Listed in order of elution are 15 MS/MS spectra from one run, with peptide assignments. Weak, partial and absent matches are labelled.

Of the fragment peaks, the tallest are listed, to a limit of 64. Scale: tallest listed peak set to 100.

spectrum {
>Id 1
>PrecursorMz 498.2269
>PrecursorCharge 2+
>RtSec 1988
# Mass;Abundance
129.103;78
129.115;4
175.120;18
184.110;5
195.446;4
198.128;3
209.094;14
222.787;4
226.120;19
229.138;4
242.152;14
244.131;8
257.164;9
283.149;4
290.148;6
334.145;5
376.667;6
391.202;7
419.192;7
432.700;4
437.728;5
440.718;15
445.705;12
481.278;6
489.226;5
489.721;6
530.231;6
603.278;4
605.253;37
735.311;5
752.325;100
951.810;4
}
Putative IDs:
1) DKFE(cam)EDR	70%
2) none of these	30%
Fragment matches: 129.115 R immonium, 175.120 y1, 226.120 b2-H2O, 244.131 b2, 290.148 y2, 376.667 y5++, 391.202 b3, 419.192 y3, 440.718 y6++, 489.226 prec-H2O++, 489.721 prec-NH3++, 605.253 y4, 735.311 y5-NH3, 752.325 y5

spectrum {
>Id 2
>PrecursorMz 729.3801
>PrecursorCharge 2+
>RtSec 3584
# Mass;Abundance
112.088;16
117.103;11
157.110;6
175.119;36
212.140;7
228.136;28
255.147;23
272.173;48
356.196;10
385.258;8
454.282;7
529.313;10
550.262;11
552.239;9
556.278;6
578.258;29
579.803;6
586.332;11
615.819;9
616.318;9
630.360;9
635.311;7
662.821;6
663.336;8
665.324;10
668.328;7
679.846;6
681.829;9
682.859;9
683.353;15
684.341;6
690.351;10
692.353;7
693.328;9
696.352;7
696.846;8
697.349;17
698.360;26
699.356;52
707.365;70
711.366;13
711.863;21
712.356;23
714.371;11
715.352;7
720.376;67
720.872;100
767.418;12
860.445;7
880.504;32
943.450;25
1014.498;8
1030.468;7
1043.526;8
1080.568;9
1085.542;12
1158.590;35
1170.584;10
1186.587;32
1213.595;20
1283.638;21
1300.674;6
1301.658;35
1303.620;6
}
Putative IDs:
1) VQQAELHTGSLPR with a sodium ion in place of a proton (+21.982 Da); the site is not settled	90%
Protein: Acetyl-CoA carboxylase 1 (ACACA, Q13085)
Fragment matches: 112.088 R-NH3 immonium, 157.110 y1-H2O, 175.119 y1, 228.136 b2, 255.147 y2-NH3, 272.173 y2, 356.196 b3, 385.258 y3, 454.282 y4-H2O, 529.313 y5, 550.262 a5, 578.258 b5, 615.819 y11++, 616.318 y11++ M+1, 630.360 y6, 679.846 y12++, 720.376 prec-H2O++, 720.872 prec-NH3++, 767.418 y7, 880.504 y8, 1014.498 y9-NH3, 1085.542 y10-NH3, 1158.590 a11, 1186.587 b11, 1213.595 y11-NH3, 1283.638 b12

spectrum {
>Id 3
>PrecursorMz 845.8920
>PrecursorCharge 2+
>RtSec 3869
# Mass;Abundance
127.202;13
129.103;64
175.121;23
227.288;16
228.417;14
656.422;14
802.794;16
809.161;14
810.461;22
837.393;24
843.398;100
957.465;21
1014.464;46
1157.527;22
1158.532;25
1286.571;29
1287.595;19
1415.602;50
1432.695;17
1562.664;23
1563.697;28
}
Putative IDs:
1) KFEEE(me)GNPYYSSAR	85%
2) none of these	15%
Protein: Methylcrotonoyl-CoA carboxylase beta chain, mitochondrial (MCCC2, Q9HCC0)
Fragment matches: 175.121 y1, 843.398 y7, 1014.464 y9, 1157.527 y10, 1158.532 y10 M+1, 1286.571 y11, 1415.602 y12, 1562.664 y13

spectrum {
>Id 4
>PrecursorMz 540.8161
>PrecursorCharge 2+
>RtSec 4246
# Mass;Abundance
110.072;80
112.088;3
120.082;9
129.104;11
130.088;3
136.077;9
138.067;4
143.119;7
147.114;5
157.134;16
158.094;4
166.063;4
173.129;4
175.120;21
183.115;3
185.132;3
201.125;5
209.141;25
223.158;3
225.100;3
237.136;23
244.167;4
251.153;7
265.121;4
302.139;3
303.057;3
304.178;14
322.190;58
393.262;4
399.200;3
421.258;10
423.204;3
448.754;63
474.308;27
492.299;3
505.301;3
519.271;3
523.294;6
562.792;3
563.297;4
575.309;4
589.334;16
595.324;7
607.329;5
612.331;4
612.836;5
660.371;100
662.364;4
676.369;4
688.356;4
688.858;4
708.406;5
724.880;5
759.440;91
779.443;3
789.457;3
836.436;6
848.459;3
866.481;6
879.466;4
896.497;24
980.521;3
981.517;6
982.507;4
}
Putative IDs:
1) ALHVADVSLR	99%
Protein: Acetyl-CoA carboxylase 1 (ACACA, Q13085)
Fragment matches: 110.072 H immonium, 112.088 R-NH3 immonium, 157.134 a2, 158.094 y1-NH3, 173.129 internal SL-CO, 175.120 y1, 183.115 internal SL-H2O, 185.132 b2, 201.125 internal SL, 209.141 internal HV-CO, 223.158 internal LH-CO, 237.136 internal HV, 251.153 internal LH, 302.139 internal DVS, 304.178 b3-H2O, 322.190 b3, 393.262 a4, 421.258 b4, 423.204 internal HVAD, 448.754 y8++, 474.308 y4, 492.299 b5, 505.301 y9++, 589.334 y5, 607.329 b6, 660.371 y6, 759.440 y7, 879.466 y8-NH3, 896.497 y8

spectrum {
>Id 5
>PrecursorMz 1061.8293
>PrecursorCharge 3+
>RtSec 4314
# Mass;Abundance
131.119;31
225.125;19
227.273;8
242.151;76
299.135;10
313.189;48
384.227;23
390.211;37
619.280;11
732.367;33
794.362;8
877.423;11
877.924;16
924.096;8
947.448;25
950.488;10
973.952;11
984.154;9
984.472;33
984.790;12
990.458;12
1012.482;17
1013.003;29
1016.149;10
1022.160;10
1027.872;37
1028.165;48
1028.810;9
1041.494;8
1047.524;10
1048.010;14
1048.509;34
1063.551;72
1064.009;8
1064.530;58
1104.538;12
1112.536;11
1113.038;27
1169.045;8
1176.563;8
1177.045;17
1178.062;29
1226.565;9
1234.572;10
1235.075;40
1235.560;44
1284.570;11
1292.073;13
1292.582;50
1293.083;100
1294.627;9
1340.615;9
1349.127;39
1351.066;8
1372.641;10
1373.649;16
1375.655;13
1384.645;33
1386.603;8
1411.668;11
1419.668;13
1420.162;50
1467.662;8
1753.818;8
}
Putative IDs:
1) LQAALDDEE(cam)AGGRPAMEPGNGSLDLGGDSAGR	10%
2) LQAALDDE(cam)EAGGRPAMEPGNGSLDLGGDSAGR	10%
3) LQAALDDEEAGGRPAME(cam)PGNGSLDLGGDSAGR	5%
4) LQAALD(cam)DEEAGGRPAMEPGNGSLDLGGDSAGR	5%
5) none of these	70%
These differ only in where the modification sits.
Fragment matches under the best match: 225.125 b2-NH3, 242.151 b2, 313.189 b3, 384.227 b4, 390.211 y4, 619.280 y7, 732.367 y8, 1047.524 y11, 1104.538 y12, 1169.045 b23++, 1226.565 b24++, 1372.641 y15, 1373.649 y15 M+1, 1467.662 b30-H2O++

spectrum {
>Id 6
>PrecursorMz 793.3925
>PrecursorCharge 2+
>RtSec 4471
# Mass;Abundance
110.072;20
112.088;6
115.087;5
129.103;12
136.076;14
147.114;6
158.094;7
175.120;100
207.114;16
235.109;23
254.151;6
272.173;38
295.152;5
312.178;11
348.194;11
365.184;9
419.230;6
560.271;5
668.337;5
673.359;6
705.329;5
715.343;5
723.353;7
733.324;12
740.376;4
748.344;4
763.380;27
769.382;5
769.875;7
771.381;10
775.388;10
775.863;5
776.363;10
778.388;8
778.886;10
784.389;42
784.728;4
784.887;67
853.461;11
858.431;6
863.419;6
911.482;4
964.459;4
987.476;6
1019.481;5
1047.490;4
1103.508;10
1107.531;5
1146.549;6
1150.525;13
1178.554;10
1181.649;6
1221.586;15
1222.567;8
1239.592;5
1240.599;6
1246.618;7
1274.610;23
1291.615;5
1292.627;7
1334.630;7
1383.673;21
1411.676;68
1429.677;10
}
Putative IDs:
1) AYIAYELNSVQHR with a sodium ion in place of a proton (+21.982 Da) (unlocalised)	90%
Protein: Acetyl-CoA carboxylase 1 (ACACA, Q13085)
Fragment matches: 110.072 H immonium, 112.088 R-NH3 immonium, 136.076 Y immonium, 158.094 y1-NH3, 175.120 y1, 207.114 a2, 235.109 b2, 295.152 y2-NH3, 312.178 y2, 348.194 b3, 419.230 b4, 705.329 a6, 723.353 y6-NH3, 733.324 b6, 740.376 y6, 784.389 prec-H2O++, 784.887 prec-NH3++, 853.461 y7, 987.476 y8-NH3, 1019.481 a9, 1047.490 b9, 1146.549 b10, 1150.525 y9-NH3, 1221.586 y10-NH3, 1246.618 a11, 1274.610 b11, 1334.630 y11-NH3, 1383.673 a12, 1411.676 b12

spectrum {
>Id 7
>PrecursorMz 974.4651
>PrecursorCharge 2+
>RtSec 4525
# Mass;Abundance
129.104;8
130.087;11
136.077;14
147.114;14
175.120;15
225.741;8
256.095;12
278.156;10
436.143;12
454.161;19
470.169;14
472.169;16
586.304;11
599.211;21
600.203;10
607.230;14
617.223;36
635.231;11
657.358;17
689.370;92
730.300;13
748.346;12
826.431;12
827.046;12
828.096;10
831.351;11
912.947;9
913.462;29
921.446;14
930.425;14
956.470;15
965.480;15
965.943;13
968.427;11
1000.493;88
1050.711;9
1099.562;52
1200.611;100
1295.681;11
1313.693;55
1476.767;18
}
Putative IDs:
1) D(-h2o)GTESYLTVSSHPNSLMK	30%
2) DGTES(-h2o)YLTVSSHPNSLMK	20%
3) DGTE(-h2o)SYLTVSSHPNSLMK	20%
4) DGT(-h2o)ESYLTVSSHPNSLMK	15%
These differ only in where the modification sits.
Protein: Serine/threonine-protein kinase PLK1 (PLK1, P53350)
Fragment matches under the best match: 129.104 y1-H2O, 130.087 y1-NH3, 136.077 Y immonium, 147.114 y1, 256.095 b3, 278.156 y2, 454.161 b5-H2O, 472.169 b5, 617.223 b6-H2O, 635.231 b6, 657.358 y12++, 689.370 y6, 730.300 b7-H2O, 826.431 y7, 831.351 b8-H2O, 913.462 y8, 930.425 b9-H2O, 965.943 prec-NH3++, 1000.493 y9, 1099.562 y10, 1200.611 y11, 1295.681 y12-H2O, 1313.693 y12, 1476.767 y13

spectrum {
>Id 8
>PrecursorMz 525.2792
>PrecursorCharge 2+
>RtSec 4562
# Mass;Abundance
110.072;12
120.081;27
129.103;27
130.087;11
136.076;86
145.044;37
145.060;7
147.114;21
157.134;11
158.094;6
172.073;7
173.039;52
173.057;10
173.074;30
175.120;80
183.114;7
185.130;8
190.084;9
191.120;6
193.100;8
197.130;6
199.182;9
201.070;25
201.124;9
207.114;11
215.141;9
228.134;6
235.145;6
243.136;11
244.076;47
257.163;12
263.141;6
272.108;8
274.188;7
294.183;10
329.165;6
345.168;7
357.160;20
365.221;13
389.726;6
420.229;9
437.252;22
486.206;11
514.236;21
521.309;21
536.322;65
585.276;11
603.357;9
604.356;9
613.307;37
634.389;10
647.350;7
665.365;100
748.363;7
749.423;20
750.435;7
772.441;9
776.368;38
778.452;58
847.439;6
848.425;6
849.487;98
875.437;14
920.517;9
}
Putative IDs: no reliable match

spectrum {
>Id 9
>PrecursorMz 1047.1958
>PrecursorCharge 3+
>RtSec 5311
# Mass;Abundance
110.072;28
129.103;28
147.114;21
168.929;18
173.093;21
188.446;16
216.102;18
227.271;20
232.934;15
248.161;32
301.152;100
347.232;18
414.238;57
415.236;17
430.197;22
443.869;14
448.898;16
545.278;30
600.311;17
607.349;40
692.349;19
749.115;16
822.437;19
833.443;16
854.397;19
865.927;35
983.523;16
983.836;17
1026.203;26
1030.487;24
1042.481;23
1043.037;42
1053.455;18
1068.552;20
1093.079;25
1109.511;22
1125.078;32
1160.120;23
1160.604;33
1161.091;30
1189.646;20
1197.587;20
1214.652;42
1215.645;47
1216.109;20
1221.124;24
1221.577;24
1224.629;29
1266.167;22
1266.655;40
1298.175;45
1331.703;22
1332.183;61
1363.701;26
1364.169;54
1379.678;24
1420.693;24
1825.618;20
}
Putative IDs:
1) TAQIMFQAYGDKQ(deam)GPLHGM(ox)LINTPYVTK	55%
2) TAQIMFQ(deam)AYGDKQGPLHGM(ox)LINTPYVTK	15%
3) none of these	30%
These differ only in where the modification sits.
Fragment matches under the best match: 110.072 H immonium, 129.103 y1-H2O, 147.114 y1, 173.093 b2, 248.161 y2, 301.152 b3, 347.232 y3, 414.238 b4, 430.197 internal GDKQ(deam), 545.278 b5, 607.349 y5, 692.349 b6, 822.437 y7, 1093.079 y20-CH4SO++, 1125.078 y20++, 1160.604 y21++, 1216.109 y22-NH3++, 1224.629 y22++, 1266.167 y23-CH4SO++, 1298.175 y23++

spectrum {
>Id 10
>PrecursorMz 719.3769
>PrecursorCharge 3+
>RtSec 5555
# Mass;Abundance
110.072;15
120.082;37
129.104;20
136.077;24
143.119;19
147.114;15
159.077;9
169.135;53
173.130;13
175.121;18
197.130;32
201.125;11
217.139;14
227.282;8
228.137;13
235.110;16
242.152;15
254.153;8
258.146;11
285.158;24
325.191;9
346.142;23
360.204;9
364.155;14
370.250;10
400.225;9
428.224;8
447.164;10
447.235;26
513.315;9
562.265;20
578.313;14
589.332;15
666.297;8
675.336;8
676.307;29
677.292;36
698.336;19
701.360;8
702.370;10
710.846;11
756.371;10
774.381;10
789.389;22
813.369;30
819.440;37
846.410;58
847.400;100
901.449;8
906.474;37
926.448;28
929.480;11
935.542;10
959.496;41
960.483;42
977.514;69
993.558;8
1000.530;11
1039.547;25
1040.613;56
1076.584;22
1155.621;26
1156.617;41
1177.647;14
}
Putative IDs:
1) IMDQ(deam)AITVGAPVIGLNDSGGAR	50%
2) IMDQAITVGAPVIGLNDSGGAR with an M+1 precursor	35%
3) none of these	15%
Either deamidation, or the instrument picked a heavier isotope.
Protein: Propionyl-CoA carboxylase beta chain, mitochondrial (PCCB, P05166)
Fragment matches under the best match: 175.121 y1, 217.139 a2, 228.137 internal VGA, 258.146 internal TVG, 285.158 internal GLN, 325.191 internal VGAP, 360.204 y4, 447.235 y5, 562.265 y6, 578.313 y12++, 676.307 y7, 756.371 b7-H2O, 774.381 b7, 789.389 y8, 846.410 y9, 959.496 y10, 1155.621 y12

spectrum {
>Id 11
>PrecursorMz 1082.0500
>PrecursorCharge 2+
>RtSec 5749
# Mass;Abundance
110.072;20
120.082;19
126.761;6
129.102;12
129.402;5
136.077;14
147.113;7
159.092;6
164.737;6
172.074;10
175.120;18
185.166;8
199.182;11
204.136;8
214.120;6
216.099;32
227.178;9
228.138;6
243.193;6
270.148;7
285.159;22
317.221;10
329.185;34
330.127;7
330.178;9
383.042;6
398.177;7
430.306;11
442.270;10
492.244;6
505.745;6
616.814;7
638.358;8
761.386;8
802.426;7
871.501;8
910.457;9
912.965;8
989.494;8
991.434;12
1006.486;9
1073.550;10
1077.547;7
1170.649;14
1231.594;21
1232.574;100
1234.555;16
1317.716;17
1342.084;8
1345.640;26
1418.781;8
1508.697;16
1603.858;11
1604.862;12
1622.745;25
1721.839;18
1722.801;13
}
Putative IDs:
1) TNLIVNYLPQ(deam)NMTQDELR	90%
2) TNLIVNYLPQN(deam)MTQDELR	10%
These differ only in where the modification sits.
Protein: ELAV-like protein 1 (ELAVL1, Q15717)
Fragment matches under the best match: 136.077 Y immonium, 175.120 y1, 199.182 internal LI-CO, 214.120 internal VN, 216.099 b2, 227.178 internal LI, 228.138 internal NL, 329.185 b3, 442.270 b4, 638.358 b6-NH3, 761.386 y6, 1006.486 y8, 1073.550 prec-NH3++, 1232.574 y10, 1345.640 y11, 1508.697 y12, 1622.745 y13, 1721.839 y14

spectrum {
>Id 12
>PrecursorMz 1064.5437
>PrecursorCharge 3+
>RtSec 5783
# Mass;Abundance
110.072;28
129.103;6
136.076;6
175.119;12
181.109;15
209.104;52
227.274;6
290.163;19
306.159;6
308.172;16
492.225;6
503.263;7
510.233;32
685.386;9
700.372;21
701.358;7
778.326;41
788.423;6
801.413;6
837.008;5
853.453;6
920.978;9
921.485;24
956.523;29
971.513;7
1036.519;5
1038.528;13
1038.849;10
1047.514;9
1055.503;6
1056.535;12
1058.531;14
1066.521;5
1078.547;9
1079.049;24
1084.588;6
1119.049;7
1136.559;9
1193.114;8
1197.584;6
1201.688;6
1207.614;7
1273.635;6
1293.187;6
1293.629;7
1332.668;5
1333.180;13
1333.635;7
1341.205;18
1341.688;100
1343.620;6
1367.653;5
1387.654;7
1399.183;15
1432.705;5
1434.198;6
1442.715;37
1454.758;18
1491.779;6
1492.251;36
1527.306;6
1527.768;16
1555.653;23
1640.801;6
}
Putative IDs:
1) HAVSDPSILDSLDLN(deam)EDEREVLINNINR	60%
2) HAVSDPSILDSLDLNEDEREVLINNIN(deam)R	10%
3) none of these	30%
These differ only in where the modification sits.
Fragment matches under the best match: 110.072 H immonium, 175.119 y1, 181.109 a2, 209.104 b2, 290.163 b3-H2O, 308.172 b3, 492.225 b5-H2O, 510.233 b5, 685.386 y11++, 921.485 y15++, 1058.531 prec-H2O+++, 1079.049 y18++, 1136.559 y19++, 1193.114 y20++, 1333.180 y23-NH3++, 1341.688 y23++, 1434.198 y25-NH3++, 1442.715 y25++, 1492.251 y26++, 1527.768 y27++

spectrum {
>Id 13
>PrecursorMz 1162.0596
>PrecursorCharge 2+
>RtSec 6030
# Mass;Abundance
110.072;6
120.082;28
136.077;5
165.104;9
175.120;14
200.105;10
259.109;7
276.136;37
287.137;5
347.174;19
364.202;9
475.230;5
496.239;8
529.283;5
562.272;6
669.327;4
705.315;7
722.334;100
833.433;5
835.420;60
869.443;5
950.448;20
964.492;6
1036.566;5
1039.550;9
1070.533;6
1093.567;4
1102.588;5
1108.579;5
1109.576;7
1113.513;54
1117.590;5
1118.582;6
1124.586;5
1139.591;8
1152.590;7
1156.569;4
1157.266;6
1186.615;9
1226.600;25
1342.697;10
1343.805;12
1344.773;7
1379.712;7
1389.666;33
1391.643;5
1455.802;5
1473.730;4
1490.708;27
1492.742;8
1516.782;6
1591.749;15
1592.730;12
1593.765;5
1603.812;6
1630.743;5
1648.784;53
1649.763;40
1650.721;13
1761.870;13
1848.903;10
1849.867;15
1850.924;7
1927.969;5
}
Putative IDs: unassigned

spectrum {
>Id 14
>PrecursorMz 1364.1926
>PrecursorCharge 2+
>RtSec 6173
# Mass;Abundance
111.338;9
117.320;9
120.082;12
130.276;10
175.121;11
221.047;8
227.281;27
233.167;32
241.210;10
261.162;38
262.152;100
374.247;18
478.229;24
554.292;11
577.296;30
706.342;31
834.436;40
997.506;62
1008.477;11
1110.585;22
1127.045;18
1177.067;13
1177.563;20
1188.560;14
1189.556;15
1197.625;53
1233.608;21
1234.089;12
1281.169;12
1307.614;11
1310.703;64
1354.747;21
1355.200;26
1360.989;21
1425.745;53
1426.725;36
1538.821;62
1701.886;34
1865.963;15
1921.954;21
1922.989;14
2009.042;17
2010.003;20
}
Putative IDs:
1) LFLTNESGYYLDISLYKEVTDSR with an M+1 precursor	45%
2) LFITNESGYYLDISLYKEVTDSR with an M+1 precursor	45%
Mass alone cannot separate the I and L versions.
Fragment matches under the best match: 120.082 F immonium, 175.121 y1, 233.167 a2, 261.162 b2, 262.152 y2, 374.247 b3, 478.229 y4, 577.296 y5, 706.342 y6, 834.436 y7, 997.506 y8, 1008.477 b9-NH3, 1110.585 y9, 1177.067 y20++, 1177.563 y20++ M+1, 1188.560 b10, 1189.556 b10 M+1, 1197.625 y10, 1233.608 y21++, 1310.703 y11, 1355.200 prec-NH3++, 1425.745 y12, 1538.821 y13, 1701.886 y14, 1921.954 y16

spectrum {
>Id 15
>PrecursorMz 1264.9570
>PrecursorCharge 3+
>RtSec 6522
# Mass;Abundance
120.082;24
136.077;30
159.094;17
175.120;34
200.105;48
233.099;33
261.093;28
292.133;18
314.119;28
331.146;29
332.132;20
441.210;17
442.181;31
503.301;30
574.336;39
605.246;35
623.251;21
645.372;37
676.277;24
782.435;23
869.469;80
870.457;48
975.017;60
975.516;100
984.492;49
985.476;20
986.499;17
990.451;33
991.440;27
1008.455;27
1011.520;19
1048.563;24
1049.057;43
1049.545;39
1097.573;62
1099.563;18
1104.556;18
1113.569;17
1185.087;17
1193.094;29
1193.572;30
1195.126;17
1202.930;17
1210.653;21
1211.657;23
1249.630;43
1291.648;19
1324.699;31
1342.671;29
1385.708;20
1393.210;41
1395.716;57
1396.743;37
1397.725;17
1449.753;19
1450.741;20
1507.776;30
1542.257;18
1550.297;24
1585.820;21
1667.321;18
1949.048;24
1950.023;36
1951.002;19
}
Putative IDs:
1) EMAQYASNITSVLC(cam)QFPSQQIAN(deam)ILDSHAATLNR	40%
2) EMAQYASNITSVLC(cam)QFPSQQ(deam)IANILDSHAATLNR	25%
3) EMAQYASNITSVLC(cam)QFPSQ(deam)QIANILDSHAATLNR	20%
4) none of these	15%
These differ only in where the modification sits.
Protein: Acetyl-CoA carboxylase 1 (ACACA, Q13085)
Fragment matches under the best match: 120.082 F immonium, 136.077 Y immonium, 175.120 y1, 200.105 internal AQ, 233.099 a2, 261.093 b2, 292.133 internal QY, 314.119 b3-H2O, 331.146 internal MAQ, 332.132 b3, 441.210 internal PSQQ, 442.181 b4-H2O, 503.301 y4, 574.336 y5, 605.246 b5-H2O, 623.251 b5, 645.372 y6, 676.277 b6-H2O, 782.435 y7, 869.469 y8, 975.516 y18++, 984.492 y9, 990.451 b9-H2O, 991.440 b9-NH3, 1008.455 b9, 1049.057 y19++, 1097.573 y10, 1104.556 y20-NH3++, 1193.094 y21++, 1210.653 y11, 1211.657 y11 M+1, 1249.630 y22++, 1342.671 y24++, 1393.210 y25++, 1396.743 y13, 1449.753 y26++, 1550.297 y28++, 1585.820 y29++, 1667.321 y30++, 1950.023 y18

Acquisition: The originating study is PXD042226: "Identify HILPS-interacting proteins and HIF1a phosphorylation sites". This one is from Homo sapiens. Conditions of this sample: material: RNA pull-down eluate; treatment: bait: biotinylated sense HILPS RNA. The peptides come from proteins digested with trypsin. These are HCD spectra acquired on Q Exactive.